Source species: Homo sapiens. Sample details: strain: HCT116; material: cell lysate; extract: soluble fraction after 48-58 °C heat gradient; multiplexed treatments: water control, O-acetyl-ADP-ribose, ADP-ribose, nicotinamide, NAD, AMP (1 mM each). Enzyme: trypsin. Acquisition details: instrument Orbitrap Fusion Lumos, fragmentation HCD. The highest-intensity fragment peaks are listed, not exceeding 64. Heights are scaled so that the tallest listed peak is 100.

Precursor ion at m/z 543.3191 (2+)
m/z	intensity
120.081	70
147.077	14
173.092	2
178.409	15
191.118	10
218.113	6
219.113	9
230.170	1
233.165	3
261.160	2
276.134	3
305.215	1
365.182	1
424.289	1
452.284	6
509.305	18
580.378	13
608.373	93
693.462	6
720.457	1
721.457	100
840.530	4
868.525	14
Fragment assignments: 120.081 is immonium F, 147.077 is y2+, 191.118 is int FA-CO, 218.113 is y3+, 219.113 is int FA, 233.165 is int IF-CO, 261.160 is int IF, 276.134 is int FAG, 305.215 is cleaved tag, 365.182 is y4+, 424.289 is a1+, 452.284 is b1+, 509.305 is b2+, 580.378 is a3+, 608.373 is b3+, 693.462 is a4+, 721.457 is b4+, 840.530 is a5+, 868.525 is b5+
Call: (tmtpro)-FGVIFAGA
Chance of being right: 99%
Molecular formula: C47[13C]7H81N9[15N]2O12
Error: -0.5 ppm
Backbone bonds with an ion: 6 of 7
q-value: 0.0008
Measured neutral mass: 1084.624 Da
Stretches of unproven order: G7-A8